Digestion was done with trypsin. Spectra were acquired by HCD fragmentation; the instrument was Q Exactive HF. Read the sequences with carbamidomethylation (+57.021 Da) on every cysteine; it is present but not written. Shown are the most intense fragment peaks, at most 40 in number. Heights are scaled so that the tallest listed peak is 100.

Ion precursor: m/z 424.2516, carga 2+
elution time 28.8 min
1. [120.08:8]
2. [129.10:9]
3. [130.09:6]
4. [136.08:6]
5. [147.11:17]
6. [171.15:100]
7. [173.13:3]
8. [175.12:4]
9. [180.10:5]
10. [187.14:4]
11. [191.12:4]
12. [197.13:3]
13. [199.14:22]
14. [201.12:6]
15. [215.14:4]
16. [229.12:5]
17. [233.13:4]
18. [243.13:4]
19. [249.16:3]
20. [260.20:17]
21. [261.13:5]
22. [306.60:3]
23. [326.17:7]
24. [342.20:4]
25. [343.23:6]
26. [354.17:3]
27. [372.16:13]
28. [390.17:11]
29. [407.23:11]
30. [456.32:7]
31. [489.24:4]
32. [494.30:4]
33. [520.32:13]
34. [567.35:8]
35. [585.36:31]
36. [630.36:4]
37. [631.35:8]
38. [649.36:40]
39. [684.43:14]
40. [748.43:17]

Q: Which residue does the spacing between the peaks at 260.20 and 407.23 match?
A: A difference of 147.03 is observed; it matches methionine (M) with oxidation, residue mass 147.04.

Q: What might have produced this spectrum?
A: VVELM[Oxidation]IK (confidence 99%)

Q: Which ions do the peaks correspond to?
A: y1-H2O (129.10) | y1-NH3 (130.09) | y1 (147.11) | a2 (171.15) | b2 (199.14) | internal VE-CO (201.12) | internal EL-CO (215.14) | internal VE (229.12) | internal LM[Oxidation]-CO (233.13) | internal EL (243.13) | y2 (260.20) | internal LM[Oxidation] (261.13) | internal VEL (342.20) | y3-CH4SO (343.23) | internal ELM[Oxidation]-H2O (372.16) | internal ELM[Oxidation] (390.17) | y3 (407.23) | y4-CH4SO (456.32) | internal VELM[Oxidation] (489.24) | y4 (520.32) | y5-CH4SO (585.36) | y5-H2O (631.35) | y5 (649.36) | y6-CH4SO (684.43) | y6 (748.43)